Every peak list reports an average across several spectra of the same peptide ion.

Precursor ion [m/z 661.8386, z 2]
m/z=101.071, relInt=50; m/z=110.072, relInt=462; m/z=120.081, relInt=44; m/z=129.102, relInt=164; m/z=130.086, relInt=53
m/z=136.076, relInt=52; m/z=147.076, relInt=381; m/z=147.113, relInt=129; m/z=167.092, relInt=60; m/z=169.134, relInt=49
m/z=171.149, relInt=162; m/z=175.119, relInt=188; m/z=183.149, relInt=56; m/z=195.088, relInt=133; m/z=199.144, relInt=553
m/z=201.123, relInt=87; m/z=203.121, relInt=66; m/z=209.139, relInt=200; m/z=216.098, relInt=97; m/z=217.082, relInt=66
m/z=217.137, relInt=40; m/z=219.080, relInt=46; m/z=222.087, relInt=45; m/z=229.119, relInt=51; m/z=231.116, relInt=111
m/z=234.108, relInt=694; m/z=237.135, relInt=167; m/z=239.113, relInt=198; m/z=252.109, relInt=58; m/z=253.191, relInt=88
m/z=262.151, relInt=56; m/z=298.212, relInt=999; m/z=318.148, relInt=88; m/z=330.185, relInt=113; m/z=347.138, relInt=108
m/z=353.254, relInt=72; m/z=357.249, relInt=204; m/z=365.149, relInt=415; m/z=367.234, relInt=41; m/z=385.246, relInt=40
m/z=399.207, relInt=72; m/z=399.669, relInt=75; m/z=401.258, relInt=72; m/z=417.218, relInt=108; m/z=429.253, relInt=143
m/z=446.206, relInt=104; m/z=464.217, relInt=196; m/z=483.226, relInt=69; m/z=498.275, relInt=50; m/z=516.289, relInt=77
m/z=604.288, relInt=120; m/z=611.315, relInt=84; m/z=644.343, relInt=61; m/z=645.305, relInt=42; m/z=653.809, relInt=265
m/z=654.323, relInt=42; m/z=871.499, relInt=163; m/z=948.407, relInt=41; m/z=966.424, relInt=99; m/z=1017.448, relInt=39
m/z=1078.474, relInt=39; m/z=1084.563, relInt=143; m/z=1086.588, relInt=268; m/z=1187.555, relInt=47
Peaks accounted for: 147.113: y1, 357.249: y3, 1084.563: y11, 611.315: y12^2, 239.113: b2, 966.424: b10, 129.102: y1-H2O, 130.086: y1-NH3, 948.407: b10-H2O, 101.071: Imm-Q, 110.072: Imm-H
Best candidate: THGDQGLAADPIK
ID confidence: 0.90
Close rivals: none found
PTMs: none | Intensity explained: 18% | Cleavages seen: 4 of 12 | From protein: Glutamate synthase [NADPH] large chain (gltB, P09831) | Residues: 1255-1267 | Stretches of unproven order: G3-D10, P11-I12

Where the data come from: The analysed material came from Escherichia coli. Fragmented using HCD.